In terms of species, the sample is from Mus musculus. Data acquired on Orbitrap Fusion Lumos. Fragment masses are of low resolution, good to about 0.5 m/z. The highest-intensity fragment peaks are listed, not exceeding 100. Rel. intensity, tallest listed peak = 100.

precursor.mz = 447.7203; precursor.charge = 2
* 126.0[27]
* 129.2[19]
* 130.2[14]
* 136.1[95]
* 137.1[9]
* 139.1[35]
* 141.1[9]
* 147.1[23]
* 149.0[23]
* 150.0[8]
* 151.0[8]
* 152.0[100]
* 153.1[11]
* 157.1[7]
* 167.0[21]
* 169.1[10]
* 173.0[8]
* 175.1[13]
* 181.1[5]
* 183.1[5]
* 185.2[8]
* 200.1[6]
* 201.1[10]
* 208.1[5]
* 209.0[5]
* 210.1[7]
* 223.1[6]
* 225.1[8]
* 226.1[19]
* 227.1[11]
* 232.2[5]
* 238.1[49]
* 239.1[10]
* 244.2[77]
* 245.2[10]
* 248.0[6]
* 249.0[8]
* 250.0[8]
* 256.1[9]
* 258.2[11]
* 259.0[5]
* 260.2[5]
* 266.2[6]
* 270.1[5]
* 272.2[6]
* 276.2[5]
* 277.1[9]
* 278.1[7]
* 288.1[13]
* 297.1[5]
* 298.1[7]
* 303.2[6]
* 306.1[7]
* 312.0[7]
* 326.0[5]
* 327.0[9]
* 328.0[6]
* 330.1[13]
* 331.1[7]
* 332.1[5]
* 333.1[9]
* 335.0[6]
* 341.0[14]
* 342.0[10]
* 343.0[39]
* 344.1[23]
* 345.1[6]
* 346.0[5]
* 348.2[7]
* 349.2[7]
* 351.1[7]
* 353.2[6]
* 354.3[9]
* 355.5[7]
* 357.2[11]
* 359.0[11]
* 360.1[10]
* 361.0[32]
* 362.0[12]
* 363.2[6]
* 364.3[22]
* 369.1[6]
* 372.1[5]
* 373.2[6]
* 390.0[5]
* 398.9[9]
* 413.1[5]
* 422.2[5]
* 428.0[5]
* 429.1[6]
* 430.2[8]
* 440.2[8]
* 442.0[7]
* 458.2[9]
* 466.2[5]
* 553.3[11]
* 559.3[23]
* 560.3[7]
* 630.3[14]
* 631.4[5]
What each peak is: 147.1 (y1 +K) | 244.2 (y2 +P) | 357.2 (y3 +L) | 458.2 (y4 +T) | 559.3 (y5 +T) | 630.3 (y6 +A) | 364.3 (y7++ +P) | 226.1 (y2-H2O) | 167.0 (b2-H3PO4) | 238.1 (b3-H3PO4) | 440.2 (b5-H3PO4) | 553.3 (b6-H3PO4) | 398.9 (prec-H3PO4++) | 560.3 (y5 M+1) | 631.4 (y6 M+1)
Proposed peptides:
  S(+79.97)PATTLPK [99%]
Modifications: phosphorylation on S1 | Molecular formula: C36H64N9O15P | Explained intensity: 24% | Backbone bonds with an ion: 7 of 7 | From protein: Microtubule-associated protein 4 (Map4, P27546) | Taxon: Mus musculus | Precursor neutral mass: 893.426 Da